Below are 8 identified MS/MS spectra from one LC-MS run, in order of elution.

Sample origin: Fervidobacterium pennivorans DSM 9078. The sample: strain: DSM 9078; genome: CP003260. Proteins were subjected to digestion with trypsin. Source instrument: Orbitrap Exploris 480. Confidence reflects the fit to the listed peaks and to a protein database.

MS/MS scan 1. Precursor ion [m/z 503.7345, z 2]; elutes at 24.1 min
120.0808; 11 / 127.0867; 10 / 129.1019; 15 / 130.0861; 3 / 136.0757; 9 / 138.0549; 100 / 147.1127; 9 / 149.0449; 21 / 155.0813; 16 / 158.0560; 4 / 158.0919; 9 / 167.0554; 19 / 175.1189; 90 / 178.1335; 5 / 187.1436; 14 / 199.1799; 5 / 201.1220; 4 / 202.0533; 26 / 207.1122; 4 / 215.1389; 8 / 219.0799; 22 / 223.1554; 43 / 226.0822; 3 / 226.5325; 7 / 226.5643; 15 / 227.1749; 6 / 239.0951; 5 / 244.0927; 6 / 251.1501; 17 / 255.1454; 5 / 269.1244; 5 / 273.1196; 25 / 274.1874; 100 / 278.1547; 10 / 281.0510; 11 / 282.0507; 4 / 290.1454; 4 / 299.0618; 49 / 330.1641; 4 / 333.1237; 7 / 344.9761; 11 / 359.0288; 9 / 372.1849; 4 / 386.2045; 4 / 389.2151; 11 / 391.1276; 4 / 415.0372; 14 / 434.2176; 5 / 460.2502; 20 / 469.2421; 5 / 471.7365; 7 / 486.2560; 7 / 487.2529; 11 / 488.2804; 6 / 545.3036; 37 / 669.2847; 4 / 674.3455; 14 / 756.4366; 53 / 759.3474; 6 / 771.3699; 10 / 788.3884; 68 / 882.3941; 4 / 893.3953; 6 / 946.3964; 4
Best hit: AM[+15.9949]NEGVDVR
Probability correct: 99%
Intensity explained: 39% | Observed mass: 1005.454 Da
Ions assigned:
120.0808; 11 unassigned / 127.0867; 10 unassigned / 129.1019; 15 unassigned / 130.0861; 3 unassigned / 136.0757; 9 unassigned / 138.0549; 100 unassigned / 147.1127; 9 unassigned / 149.0449; 21 unassigned / 155.0813; 16 b2-CH4SO / 158.0560; 4 unassigned / 158.0919; 9 y1-NH3 / 167.0554; 19 unassigned / 175.1189; 90 y1 / 178.1335; 5 unassigned / 187.1436; 14 unassigned / 199.1799; 5 unassigned / 201.1220; 4 unassigned / 202.0533; 26 unassigned / 207.1122; 4 unassigned / 215.1389; 8 unassigned / 219.0799; 22 b2 / 223.1554; 43 unassigned / 226.0822; 3 unassigned / 226.5325; 7 unassigned / 226.5643; 15 unassigned / 227.1749; 6 unassigned / 239.0951; 5 unassigned / 244.0927; 6 unassigned / 251.1501; 17 unassigned / 255.1454; 5 unassigned / 269.1244; 5 b3-CH4SO / 273.1196; 25 unassigned / 274.1874; 100 y2 / 278.1547; 10 unassigned / 281.0510; 11 unassigned / 282.0507; 4 unassigned / 290.1454; 4 unassigned / 299.0618; 49 unassigned / 330.1641; 4 unassigned / 333.1237; 7 b3 / 344.9761; 11 unassigned / 359.0288; 9 unassigned / 372.1849; 4 y3-NH3 / 386.2045; 4 unassigned / 389.2151; 11 y3 / 391.1276; 4 internal M[+15.9949]NE / 415.0372; 14 unassigned / 434.2176; 5 unassigned / 460.2502; 20 unassigned / 469.2421; 5 unassigned / 471.7365; 7 parent-CH4SO 2+ / 486.2560; 7 unassigned / 487.2529; 11 unassigned / 488.2804; 6 y4 / 545.3036; 37 y5 / 669.2847; 4 b7-CH4SO / 674.3455; 14 y6 / 756.4366; 53 unassigned / 759.3474; 6 unassigned / 771.3699; 10 y7-NH3 / 788.3884; 68 y7 / 882.3941; 4 unassigned / 893.3953; 6 unassigned / 946.3964; 4 unassigned

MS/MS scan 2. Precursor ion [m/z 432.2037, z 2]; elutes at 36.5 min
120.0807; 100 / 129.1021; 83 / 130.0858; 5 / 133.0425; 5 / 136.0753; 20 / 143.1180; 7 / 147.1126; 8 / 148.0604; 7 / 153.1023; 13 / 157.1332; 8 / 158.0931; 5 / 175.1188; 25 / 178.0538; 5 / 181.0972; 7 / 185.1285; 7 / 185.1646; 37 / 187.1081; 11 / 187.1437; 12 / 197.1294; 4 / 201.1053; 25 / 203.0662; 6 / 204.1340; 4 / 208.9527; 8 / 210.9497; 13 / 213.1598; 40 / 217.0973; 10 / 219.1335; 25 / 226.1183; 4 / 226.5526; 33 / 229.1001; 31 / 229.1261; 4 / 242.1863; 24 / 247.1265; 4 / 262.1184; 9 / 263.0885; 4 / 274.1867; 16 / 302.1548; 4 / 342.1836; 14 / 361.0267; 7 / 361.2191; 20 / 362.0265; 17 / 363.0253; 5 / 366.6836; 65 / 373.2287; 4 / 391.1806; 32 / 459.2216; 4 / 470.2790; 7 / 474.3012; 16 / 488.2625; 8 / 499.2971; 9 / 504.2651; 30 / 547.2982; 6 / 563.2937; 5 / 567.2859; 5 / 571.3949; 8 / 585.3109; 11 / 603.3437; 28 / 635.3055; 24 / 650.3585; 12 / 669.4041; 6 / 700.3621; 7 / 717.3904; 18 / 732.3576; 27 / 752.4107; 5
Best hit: MPMLKDE
Probability correct: 99%
Intensity explained: 26% | Observed mass: 862.393 Da
Ions assigned:
120.0807; 100 unassigned / 129.1021; 83 unassigned / 130.0858; 5 unassigned / 133.0425; 5 unassigned / 136.0753; 20 unassigned / 143.1180; 7 unassigned / 147.1126; 8 unassigned / 148.0604; 7 y1 / 153.1023; 13 unassigned / 157.1332; 8 unassigned / 158.0931; 5 unassigned / 175.1188; 25 unassigned / 178.0538; 5 unassigned / 181.0972; 7 unassigned / 185.1285; 7 unassigned / 185.1646; 37 unassigned / 187.1081; 11 unassigned / 187.1437; 12 unassigned / 197.1294; 4 unassigned / 201.1053; 25 a2 / 203.0662; 6 unassigned / 204.1340; 4 unassigned / 208.9527; 8 unassigned / 210.9497; 13 unassigned / 213.1598; 40 unassigned / 217.0973; 10 unassigned / 219.1335; 25 unassigned / 226.1183; 4 unassigned / 226.5526; 33 unassigned / 229.1001; 31 b2 / 229.1261; 4 unassigned / 242.1863; 24 unassigned / 247.1265; 4 unassigned / 262.1184; 9 unassigned / 263.0885; 4 y2 / 274.1867; 16 unassigned / 302.1548; 4 unassigned / 342.1836; 14 internal PML / 361.0267; 7 unassigned / 361.2191; 20 unassigned / 362.0265; 17 unassigned / 363.0253; 5 unassigned / 366.6836; 65 y6 2+ / 373.2287; 4 internal MLK / 391.1806; 32 y3 / 459.2216; 4 unassigned / 470.2790; 7 internal PMLK / 474.3012; 16 unassigned / 488.2625; 8 unassigned / 499.2971; 9 unassigned / 504.2651; 30 y4 / 547.2982; 6 unassigned / 563.2937; 5 unassigned / 567.2859; 5 unassigned / 571.3949; 8 unassigned / 585.3109; 11 unassigned / 603.3437; 28 unassigned / 635.3055; 24 y5 / 650.3585; 12 unassigned / 669.4041; 6 unassigned / 700.3621; 7 unassigned / 717.3904; 18 unassigned / 732.3576; 27 y6 / 752.4107; 5 unassigned
Probably co-isolated: FNELSVR (2+), giving 175.12 (y1), 262.12 (b2), 274.19 (y2), 361.22 (y3), 474.30 (y4), 603.34 (y5), 717.39 (y6)

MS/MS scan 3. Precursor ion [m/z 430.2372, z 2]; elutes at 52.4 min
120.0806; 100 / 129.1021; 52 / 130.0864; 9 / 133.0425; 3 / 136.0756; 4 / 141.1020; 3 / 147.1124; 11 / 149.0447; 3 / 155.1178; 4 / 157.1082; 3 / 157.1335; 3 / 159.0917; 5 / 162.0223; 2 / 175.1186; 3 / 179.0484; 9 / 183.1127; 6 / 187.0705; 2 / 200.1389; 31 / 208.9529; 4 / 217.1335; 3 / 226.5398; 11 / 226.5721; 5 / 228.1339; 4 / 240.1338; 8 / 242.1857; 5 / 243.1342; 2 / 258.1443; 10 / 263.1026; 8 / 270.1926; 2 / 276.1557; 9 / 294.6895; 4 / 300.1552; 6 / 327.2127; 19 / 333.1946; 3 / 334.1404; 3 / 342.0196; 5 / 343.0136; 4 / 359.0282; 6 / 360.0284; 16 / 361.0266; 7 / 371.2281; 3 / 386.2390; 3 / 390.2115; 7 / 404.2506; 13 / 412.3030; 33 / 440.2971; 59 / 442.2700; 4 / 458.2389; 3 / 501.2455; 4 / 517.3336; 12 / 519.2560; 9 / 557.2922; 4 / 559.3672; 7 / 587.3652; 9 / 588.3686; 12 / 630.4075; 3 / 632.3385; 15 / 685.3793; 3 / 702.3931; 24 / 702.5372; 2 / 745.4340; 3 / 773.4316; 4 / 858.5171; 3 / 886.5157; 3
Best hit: NIIEGWK
Probability correct: 99%
Intensity explained: 23% | Observed mass: 858.460 Da
Ions assigned:
120.0806; 100 unassigned / 129.1021; 52 y1-H2O / 130.0864; 9 y1-NH3 / 133.0425; 3 unassigned / 136.0756; 4 unassigned / 141.1020; 3 unassigned / 147.1124; 11 y1 / 149.0447; 3 unassigned / 155.1178; 4 unassigned / 157.1082; 3 unassigned / 157.1335; 3 unassigned / 159.0917; 5 Imm-W / 162.0223; 2 unassigned / 175.1186; 3 unassigned / 179.0484; 9 unassigned / 183.1127; 6 unassigned / 187.0705; 2 unassigned / 200.1389; 31 a2 / 208.9529; 4 unassigned / 217.1335; 3 unassigned / 226.5398; 11 unassigned / 226.5721; 5 unassigned / 228.1339; 4 b2 / 240.1338; 8 unassigned / 242.1857; 5 unassigned / 243.1342; 2 unassigned / 258.1443; 10 unassigned / 263.1026; 8 unassigned / 270.1926; 2 unassigned / 276.1557; 9 unassigned / 294.6895; 4 unassigned / 300.1552; 6 unassigned / 327.2127; 19 unassigned / 333.1946; 3 y2 / 334.1404; 3 unassigned / 342.0196; 5 unassigned / 343.0136; 4 unassigned / 359.0282; 6 unassigned / 360.0284; 16 unassigned / 361.0266; 7 unassigned / 371.2281; 3 unassigned / 386.2390; 3 unassigned / 390.2115; 7 y3 / 404.2506; 13 unassigned / 412.3030; 33 unassigned / 440.2971; 59 unassigned / 442.2700; 4 unassigned / 458.2389; 3 unassigned / 501.2455; 4 y4-H2O / 517.3336; 12 unassigned / 519.2560; 9 y4 / 557.2922; 4 unassigned / 559.3672; 7 unassigned / 587.3652; 9 unassigned / 588.3686; 12 unassigned / 630.4075; 3 unassigned / 632.3385; 15 y5 / 685.3793; 3 unassigned / 702.3931; 24 unassigned / 702.5372; 2 unassigned / 745.4340; 3 unassigned / 773.4316; 4 unassigned / 858.5171; 3 unassigned / 886.5157; 3 unassigned
Probably co-isolated: RIGLFDALKEK (3+), giving 270.19 (b2), 276.16 (y2), 327.21 (b3), 404.25 (y3), 440.30 (b4), 517.33 (y4), 587.37 (b5), 588.37 (y5), 702.39 (b6), 773.43 (b7), 886.52 (b8)

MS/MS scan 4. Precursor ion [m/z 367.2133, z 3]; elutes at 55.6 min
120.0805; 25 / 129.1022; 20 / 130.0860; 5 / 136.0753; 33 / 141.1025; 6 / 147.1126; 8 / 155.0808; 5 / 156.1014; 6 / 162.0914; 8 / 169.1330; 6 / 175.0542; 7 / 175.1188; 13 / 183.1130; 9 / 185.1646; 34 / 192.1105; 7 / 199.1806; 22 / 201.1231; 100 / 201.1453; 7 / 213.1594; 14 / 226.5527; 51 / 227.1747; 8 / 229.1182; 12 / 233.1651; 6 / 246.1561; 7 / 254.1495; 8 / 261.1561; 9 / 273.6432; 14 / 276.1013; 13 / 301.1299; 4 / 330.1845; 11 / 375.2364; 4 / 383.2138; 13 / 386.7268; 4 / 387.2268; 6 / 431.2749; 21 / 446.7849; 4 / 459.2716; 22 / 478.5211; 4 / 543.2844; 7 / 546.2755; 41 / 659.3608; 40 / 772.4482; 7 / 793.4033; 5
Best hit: DLVLIYHAR
Probability correct: 99%
Intensity explained: 59% | Observed mass: 1098.618 Da
Ions assigned:
120.0805; 25 unassigned / 129.1022; 20 unassigned / 130.0860; 5 unassigned / 136.0753; 33 Imm-Y / 141.1025; 6 unassigned / 147.1126; 8 unassigned / 155.0808; 5 unassigned / 156.1014; 6 unassigned / 162.0914; 8 unassigned / 169.1330; 6 unassigned / 175.0542; 7 unassigned / 175.1188; 13 y1 / 183.1130; 9 unassigned / 185.1646; 34 internal LV-CO / 192.1105; 7 y3 2+ / 199.1806; 22 internal LI-CO / 201.1231; 100 a2 / 201.1453; 7 unassigned / 213.1594; 14 internal LV / 226.5527; 51 unassigned / 227.1747; 8 internal LI / 229.1182; 12 b2 / 233.1651; 6 unassigned / 246.1561; 7 y2 / 254.1495; 8 unassigned / 261.1561; 9 unassigned / 273.6432; 14 y4 2+ / 276.1013; 13 unassigned / 301.1299; 4 internal YH / 330.1845; 11 y5 2+ / 375.2364; 4 unassigned / 383.2138; 13 y3 / 386.7268; 4 y6 2+ / 387.2268; 6 unassigned / 431.2749; 21 unassigned / 446.7849; 4 unassigned / 459.2716; 22 unassigned / 478.5211; 4 unassigned / 543.2844; 7 unassigned / 546.2755; 41 y4 / 659.3608; 40 y5 / 772.4482; 7 y6 / 793.4033; 5 unassigned

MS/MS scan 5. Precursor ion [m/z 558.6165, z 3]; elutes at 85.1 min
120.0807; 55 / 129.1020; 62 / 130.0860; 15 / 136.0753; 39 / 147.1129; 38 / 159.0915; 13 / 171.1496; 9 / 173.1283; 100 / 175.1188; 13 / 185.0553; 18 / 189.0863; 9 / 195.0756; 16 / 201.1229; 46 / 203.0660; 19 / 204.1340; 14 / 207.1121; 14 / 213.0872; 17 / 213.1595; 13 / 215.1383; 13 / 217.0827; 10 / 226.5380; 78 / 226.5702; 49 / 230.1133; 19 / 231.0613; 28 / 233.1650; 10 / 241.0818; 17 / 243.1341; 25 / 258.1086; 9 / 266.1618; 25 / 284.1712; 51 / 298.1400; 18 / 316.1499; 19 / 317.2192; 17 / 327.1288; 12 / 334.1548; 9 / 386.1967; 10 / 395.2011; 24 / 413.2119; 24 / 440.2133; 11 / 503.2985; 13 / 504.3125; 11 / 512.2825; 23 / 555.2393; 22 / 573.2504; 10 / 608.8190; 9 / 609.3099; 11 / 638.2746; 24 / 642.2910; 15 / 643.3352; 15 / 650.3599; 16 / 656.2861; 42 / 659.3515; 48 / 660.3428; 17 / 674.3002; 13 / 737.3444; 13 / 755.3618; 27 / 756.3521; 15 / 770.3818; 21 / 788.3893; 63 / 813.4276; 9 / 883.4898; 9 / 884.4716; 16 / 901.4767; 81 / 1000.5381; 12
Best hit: QESIDTVLEFVEHK
Probability correct: 99%
Intensity explained: 65% | Observed mass: 1672.828 Da
Ions assigned:
120.0807; 55 Imm-F / 129.1020; 62 y1-H2O / 130.0860; 15 y1-NH3 / 136.0753; 39 unassigned / 147.1129; 38 y1 / 159.0915; 13 unassigned / 171.1496; 9 unassigned / 173.1283; 100 internal SI-CO / 175.1188; 13 unassigned / 185.0553; 18 unassigned / 189.0863; 9 internal ES-CO / 195.0756; 16 unassigned / 201.1229; 46 internal SI / 203.0660; 19 unassigned / 204.1340; 14 unassigned / 207.1121; 14 y3 2+ / 213.0872; 17 unassigned / 213.1595; 13 internal VL / 215.1383; 13 internal LE-CO / 217.0827; 10 internal ES / 226.5380; 78 unassigned / 226.5702; 49 unassigned / 230.1133; 19 a2 / 231.0613; 28 unassigned / 233.1650; 10 unassigned / 241.0818; 17 b2-NH3 / 243.1341; 25 internal LE / 258.1086; 9 b2 / 266.1618; 25 y2-H2O / 284.1712; 51 y2 / 298.1400; 18 internal SID-H2O / 316.1499; 19 internal SID / 317.2192; 17 unassigned / 327.1288; 12 b3-H2O / 334.1548; 9 unassigned / 386.1967; 10 unassigned / 395.2011; 24 y3-H2O / 413.2119; 24 y3 / 440.2133; 11 b4-H2O / 503.2985; 13 unassigned / 504.3125; 11 unassigned / 512.2825; 23 y4 / 555.2393; 22 b5-H2O / 573.2504; 10 b5 / 608.8190; 9 y10 2+ / 609.3099; 11 unassigned / 638.2746; 24 unassigned / 642.2910; 15 unassigned / 643.3352; 15 unassigned / 650.3599; 16 unassigned / 656.2861; 42 b6-H2O / 659.3515; 48 y5 / 660.3428; 17 unassigned / 674.3002; 13 b6 / 737.3444; 13 unassigned / 755.3618; 27 b7-H2O / 756.3521; 15 unassigned / 770.3818; 21 y6-H2O / 788.3893; 63 y6 / 813.4276; 9 unassigned / 883.4898; 9 unassigned / 884.4716; 16 unassigned / 901.4767; 81 y7 / 1000.5381; 12 y8
Probably co-isolated: DDAYFWLGK (2+), giving 204.13 (y2), 231.06 (b2), 317.22 (y3), 503.30 (y4), 813.43 (y6), 884.47 (y7)

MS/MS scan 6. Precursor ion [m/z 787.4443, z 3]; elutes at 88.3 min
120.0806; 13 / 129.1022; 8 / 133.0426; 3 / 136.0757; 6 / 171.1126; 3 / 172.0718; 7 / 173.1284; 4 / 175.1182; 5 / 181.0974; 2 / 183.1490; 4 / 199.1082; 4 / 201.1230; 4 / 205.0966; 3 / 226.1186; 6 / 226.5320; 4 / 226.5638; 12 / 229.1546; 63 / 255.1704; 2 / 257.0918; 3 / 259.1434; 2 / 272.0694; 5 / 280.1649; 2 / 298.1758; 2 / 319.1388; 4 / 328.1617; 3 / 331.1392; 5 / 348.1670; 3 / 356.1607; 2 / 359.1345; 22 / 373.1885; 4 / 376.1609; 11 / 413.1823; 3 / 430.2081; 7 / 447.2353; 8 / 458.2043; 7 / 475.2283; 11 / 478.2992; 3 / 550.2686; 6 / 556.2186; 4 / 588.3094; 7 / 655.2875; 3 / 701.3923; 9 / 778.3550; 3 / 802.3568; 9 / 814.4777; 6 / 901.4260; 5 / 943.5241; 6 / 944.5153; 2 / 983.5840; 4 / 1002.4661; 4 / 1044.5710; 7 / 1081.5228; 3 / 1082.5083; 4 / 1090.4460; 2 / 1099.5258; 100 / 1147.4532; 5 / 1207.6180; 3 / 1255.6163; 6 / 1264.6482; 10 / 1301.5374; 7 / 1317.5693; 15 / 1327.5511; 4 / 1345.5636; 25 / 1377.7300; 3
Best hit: KLGGAKLDTVIGYTEILLNGER
Probability correct: 99%
Intensity explained: 17% | Observed mass: 2359.311 Da
Ions assigned:
120.0806; 13 unassigned / 129.1022; 8 unassigned / 133.0426; 3 unassigned / 136.0757; 6 Imm-Y / 171.1126; 3 unassigned / 172.0718; 7 unassigned / 173.1284; 4 unassigned / 175.1182; 5 y1 / 181.0974; 2 y3 2+ / 183.1490; 4 unassigned / 199.1082; 4 unassigned / 201.1230; 4 unassigned / 205.0966; 3 unassigned / 226.1186; 6 unassigned / 226.5320; 4 unassigned / 226.5638; 12 unassigned / 229.1546; 63 unassigned / 255.1704; 2 unassigned / 257.0918; 3 unassigned / 259.1434; 2 unassigned / 272.0694; 5 unassigned / 280.1649; 2 unassigned / 298.1758; 2 unassigned / 319.1388; 4 unassigned / 328.1617; 3 unassigned / 331.1392; 5 unassigned / 348.1670; 3 unassigned / 356.1607; 2 unassigned / 359.1345; 22 unassigned / 373.1885; 4 unassigned / 376.1609; 11 unassigned / 413.1823; 3 unassigned / 430.2081; 7 unassigned / 447.2353; 8 unassigned / 458.2043; 7 y4-NH3 / 475.2283; 11 y4 / 478.2992; 3 unassigned / 550.2686; 6 unassigned / 556.2186; 4 unassigned / 588.3094; 7 y5 / 655.2875; 3 unassigned / 701.3923; 9 y6 / 778.3550; 3 unassigned / 802.3568; 9 unassigned / 814.4777; 6 y7 / 901.4260; 5 unassigned / 943.5241; 6 y8 / 944.5153; 2 unassigned / 983.5840; 4 b10 / 1002.4661; 4 unassigned / 1044.5710; 7 y9 / 1081.5228; 3 unassigned / 1082.5083; 4 unassigned / 1090.4460; 2 unassigned / 1099.5258; 100 unassigned / 1147.4532; 5 unassigned / 1207.6180; 3 y10 / 1255.6163; 6 unassigned / 1264.6482; 10 y11 / 1301.5374; 7 unassigned / 1317.5693; 15 unassigned / 1327.5511; 4 unassigned / 1345.5636; 25 unassigned / 1377.7300; 3 y12
Probably co-isolated: GNFGVPTVFVSM[+15.9949]M[+15.9949]R (2+), giving 172.07 (b2), 319.14 (b3), 376.16 (b4), 556.22 (y4), 655.29 (y5), 802.36 (y6), 901.43 (y7), 1002.47 (y8), 1099.53 (y9), 1255.62 (y11)

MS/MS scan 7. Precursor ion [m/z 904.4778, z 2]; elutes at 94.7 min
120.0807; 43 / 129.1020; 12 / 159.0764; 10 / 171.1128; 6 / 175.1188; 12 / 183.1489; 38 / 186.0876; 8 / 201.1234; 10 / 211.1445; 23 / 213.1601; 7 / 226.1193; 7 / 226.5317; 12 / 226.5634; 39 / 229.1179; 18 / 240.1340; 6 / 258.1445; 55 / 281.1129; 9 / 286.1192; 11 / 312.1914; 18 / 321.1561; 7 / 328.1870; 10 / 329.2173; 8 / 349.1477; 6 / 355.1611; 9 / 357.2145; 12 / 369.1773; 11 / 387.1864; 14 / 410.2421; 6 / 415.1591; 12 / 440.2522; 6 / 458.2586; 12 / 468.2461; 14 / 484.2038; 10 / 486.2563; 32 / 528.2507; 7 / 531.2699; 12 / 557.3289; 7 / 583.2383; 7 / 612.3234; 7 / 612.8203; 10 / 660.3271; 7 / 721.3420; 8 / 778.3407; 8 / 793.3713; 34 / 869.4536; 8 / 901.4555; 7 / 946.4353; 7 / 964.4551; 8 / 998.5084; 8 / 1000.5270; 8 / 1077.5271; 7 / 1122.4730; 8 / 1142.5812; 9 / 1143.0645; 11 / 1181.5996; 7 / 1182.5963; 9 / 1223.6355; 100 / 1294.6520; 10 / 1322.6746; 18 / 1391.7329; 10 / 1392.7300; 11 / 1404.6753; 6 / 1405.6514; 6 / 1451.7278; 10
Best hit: TGVVEVPQEEFFSVLK
Probability correct: 90%
Intensity explained: 44% | Observed mass: 1806.941 Da
Ions assigned:
120.0807; 43 Imm-F / 129.1020; 12 y1-H2O / 159.0764; 10 b2 / 171.1128; 6 unassigned / 175.1188; 12 unassigned / 183.1489; 38 unassigned / 186.0876; 8 unassigned / 201.1234; 10 unassigned / 211.1445; 23 unassigned / 213.1601; 7 unassigned / 226.1193; 7 unassigned / 226.5317; 12 unassigned / 226.5634; 39 unassigned / 229.1179; 18 unassigned / 240.1340; 6 b3-H2O / 258.1445; 55 b3 / 281.1129; 9 unassigned / 286.1192; 11 unassigned / 312.1914; 18 unassigned / 321.1561; 7 unassigned / 328.1870; 10 internal VVE / 329.2173; 8 a4 / 349.1477; 6 unassigned / 355.1611; 9 internal PQE / 357.2145; 12 b4 / 369.1773; 11 unassigned / 387.1864; 14 unassigned / 410.2421; 6 unassigned / 415.1591; 12 unassigned / 440.2522; 6 unassigned / 458.2586; 12 a5 / 468.2461; 14 b5-H2O / 484.2038; 10 internal PQEE / 486.2563; 32 b5 / 528.2507; 7 unassigned / 531.2699; 12 unassigned / 557.3289; 7 unassigned / 583.2383; 7 unassigned / 612.3234; 7 y10 2+ / 612.8203; 10 y10 2+ iso1 / 660.3271; 7 unassigned / 721.3420; 8 unassigned / 778.3407; 8 internal PQEEFF / 793.3713; 34 unassigned / 869.4536; 8 unassigned / 901.4555; 7 unassigned / 946.4353; 7 unassigned / 964.4551; 8 unassigned / 998.5084; 8 y8 / 1000.5270; 8 unassigned / 1077.5271; 7 unassigned / 1122.4730; 8 unassigned / 1142.5812; 9 unassigned / 1143.0645; 11 unassigned / 1181.5996; 7 unassigned / 1182.5963; 9 unassigned / 1223.6355; 100 y10 / 1294.6520; 10 unassigned / 1322.6746; 18 y11 / 1391.7329; 10 unassigned / 1392.7300; 11 unassigned / 1404.6753; 6 unassigned / 1405.6514; 6 unassigned / 1451.7278; 10 y12

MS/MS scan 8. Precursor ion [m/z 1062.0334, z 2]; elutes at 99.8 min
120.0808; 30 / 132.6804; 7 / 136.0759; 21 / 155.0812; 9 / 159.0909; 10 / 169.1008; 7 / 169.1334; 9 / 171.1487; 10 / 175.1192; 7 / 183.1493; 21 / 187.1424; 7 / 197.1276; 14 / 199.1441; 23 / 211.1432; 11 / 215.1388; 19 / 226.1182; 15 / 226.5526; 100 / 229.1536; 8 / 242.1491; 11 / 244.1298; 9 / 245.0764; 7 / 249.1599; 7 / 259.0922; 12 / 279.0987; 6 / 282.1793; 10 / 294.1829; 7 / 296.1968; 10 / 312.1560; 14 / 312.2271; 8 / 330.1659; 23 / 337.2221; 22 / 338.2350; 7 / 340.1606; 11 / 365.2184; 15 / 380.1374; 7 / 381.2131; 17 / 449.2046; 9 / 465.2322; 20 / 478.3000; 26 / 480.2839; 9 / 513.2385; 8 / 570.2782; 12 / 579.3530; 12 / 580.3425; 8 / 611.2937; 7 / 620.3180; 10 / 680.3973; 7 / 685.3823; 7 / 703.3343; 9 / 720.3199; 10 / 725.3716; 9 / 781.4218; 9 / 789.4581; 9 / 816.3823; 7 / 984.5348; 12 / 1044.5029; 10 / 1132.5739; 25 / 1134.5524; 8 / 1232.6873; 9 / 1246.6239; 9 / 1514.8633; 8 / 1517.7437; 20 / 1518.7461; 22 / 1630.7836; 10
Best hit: ITDYLGDVDFLSTLFEFK
Probability correct: 90%
Intensity explained: 24% | Observed mass: 2122.052 Da
Ions assigned:
120.0808; 30 Imm-F / 132.6804; 7 unassigned / 136.0759; 21 Imm-Y / 155.0812; 9 unassigned / 159.0909; 10 unassigned / 169.1008; 7 unassigned / 169.1334; 9 unassigned / 171.1487; 10 unassigned / 175.1192; 7 unassigned / 183.1493; 21 unassigned / 187.1424; 7 a2 / 197.1276; 14 b2-H2O / 199.1441; 23 unassigned / 211.1432; 11 unassigned / 215.1388; 19 b2 / 226.1182; 15 unassigned / 226.5526; 100 unassigned / 229.1536; 8 unassigned / 242.1491; 11 unassigned / 244.1298; 9 unassigned / 245.0764; 7 unassigned / 249.1599; 7 unassigned / 259.0922; 12 unassigned / 279.0987; 6 unassigned / 282.1793; 10 unassigned / 294.1829; 7 y2 / 296.1968; 10 unassigned / 312.1560; 14 b3-H2O / 312.2271; 8 unassigned / 330.1659; 23 b3 / 337.2221; 22 unassigned / 338.2350; 7 unassigned / 340.1606; 11 unassigned / 365.2184; 15 unassigned / 380.1374; 7 unassigned / 381.2131; 17 unassigned / 449.2046; 9 internal DYLG / 465.2322; 20 unassigned / 478.3000; 26 unassigned / 480.2839; 9 unassigned / 513.2385; 8 unassigned / 570.2782; 12 unassigned / 579.3530; 12 unassigned / 580.3425; 8 unassigned / 611.2937; 7 unassigned / 620.3180; 10 unassigned / 680.3973; 7 unassigned / 685.3823; 7 unassigned / 703.3343; 9 unassigned / 720.3199; 10 unassigned / 725.3716; 9 unassigned / 781.4218; 9 unassigned / 789.4581; 9 unassigned / 816.3823; 7 unassigned / 984.5348; 12 y8 / 1044.5029; 10 unassigned / 1132.5739; 25 unassigned / 1134.5524; 8 unassigned / 1232.6873; 9 unassigned / 1246.6239; 9 y10 / 1514.8633; 8 unassigned / 1517.7437; 20 y13 / 1518.7461; 22 y13 iso1 / 1630.7836; 10 unassigned